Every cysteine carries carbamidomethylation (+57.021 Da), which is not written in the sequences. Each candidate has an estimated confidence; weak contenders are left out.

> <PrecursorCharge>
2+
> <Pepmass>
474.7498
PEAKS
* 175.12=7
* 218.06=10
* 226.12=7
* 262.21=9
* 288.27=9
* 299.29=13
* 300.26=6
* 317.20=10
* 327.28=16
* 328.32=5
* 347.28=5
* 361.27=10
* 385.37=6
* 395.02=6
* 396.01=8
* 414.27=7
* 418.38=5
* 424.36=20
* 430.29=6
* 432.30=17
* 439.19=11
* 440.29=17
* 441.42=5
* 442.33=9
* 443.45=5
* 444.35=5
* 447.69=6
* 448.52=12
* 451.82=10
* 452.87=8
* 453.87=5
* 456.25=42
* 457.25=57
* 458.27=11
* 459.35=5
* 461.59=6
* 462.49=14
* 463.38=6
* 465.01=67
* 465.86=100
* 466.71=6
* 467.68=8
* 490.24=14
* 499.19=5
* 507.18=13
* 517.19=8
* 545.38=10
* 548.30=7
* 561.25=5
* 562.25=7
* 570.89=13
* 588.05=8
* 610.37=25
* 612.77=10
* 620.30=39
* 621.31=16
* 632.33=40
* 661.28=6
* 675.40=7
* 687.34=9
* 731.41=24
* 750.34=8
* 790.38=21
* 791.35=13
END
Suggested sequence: GCVSLAVSR
How sure: confident
Calculated monoisotopic mass: 947.4859 Da | Mass error: -0.8 ppm | Intensity explained: 30% | From protein: AP-2 complex subunit alpha (A0A8W8NGQ9) | Protein positions: 249-257 | Observed mass: 947.485 Da | Order not shown by the fragments: G1-C2
Peak labels:
mz,ion
175.12,y1
218.06,b2
262.21,y2
317.20,b3
361.27,y3
414.27,y4-H2O
432.30,y4
465.86,prec-H2O²⁺
499.19,b5-H2O
517.19,b5
545.38,y5
632.33,y6
687.34,b7
731.41,y7

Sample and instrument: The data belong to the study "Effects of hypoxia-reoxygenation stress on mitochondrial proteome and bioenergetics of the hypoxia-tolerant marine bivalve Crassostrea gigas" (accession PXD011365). Sample species: Magallana gigas. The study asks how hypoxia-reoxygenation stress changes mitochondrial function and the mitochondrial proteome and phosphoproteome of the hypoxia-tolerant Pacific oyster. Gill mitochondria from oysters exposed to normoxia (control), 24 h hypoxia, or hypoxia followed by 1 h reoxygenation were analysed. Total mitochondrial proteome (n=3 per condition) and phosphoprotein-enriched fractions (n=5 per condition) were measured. Digest: trypsin. The fragment scans are low resolution (about ±0.5 m/z).